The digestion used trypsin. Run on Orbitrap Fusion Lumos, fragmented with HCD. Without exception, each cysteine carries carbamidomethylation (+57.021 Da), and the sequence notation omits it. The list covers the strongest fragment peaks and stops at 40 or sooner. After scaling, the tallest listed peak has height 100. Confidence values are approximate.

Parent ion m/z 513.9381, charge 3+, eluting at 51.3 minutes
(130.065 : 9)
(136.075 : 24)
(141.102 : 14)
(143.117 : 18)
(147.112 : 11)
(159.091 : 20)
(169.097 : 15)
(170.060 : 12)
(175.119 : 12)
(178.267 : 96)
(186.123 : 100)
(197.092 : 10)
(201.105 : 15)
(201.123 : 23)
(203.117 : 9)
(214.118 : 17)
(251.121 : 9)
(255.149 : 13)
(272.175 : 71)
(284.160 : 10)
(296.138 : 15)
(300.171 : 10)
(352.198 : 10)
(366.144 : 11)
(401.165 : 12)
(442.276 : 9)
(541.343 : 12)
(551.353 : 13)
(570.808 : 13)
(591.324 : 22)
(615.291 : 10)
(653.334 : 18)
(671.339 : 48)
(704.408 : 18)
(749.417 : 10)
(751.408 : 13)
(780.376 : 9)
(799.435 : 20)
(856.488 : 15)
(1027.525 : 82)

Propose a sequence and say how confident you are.
1) NVWIPMKPYYTK, very high

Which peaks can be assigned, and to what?
186.123 → a2
1027.525 → y8
272.175 → internal WI-CO
671.339 → y5
136.075 → imm(Y)
799.435 → y6
159.091 → imm(W)
653.334 → y5-H2O
214.118 → b2
570.808 → y9++
147.112 → y1
300.171 → internal WI
197.092 → b2-NH3
780.376 → internal PMKPYY

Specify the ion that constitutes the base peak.
m/z 186.123 is labelled a2, which refers to the first 2 residues (NV), charge 1+, minus CO.

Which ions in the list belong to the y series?
y1, y5, y6, y8 and y9.

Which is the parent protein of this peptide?
ATP synthase membrane subunit 6.8PL (A0A2I3LZU9, Papio anubis), residues 8 to 19; it is shared, with other genes numbering 1.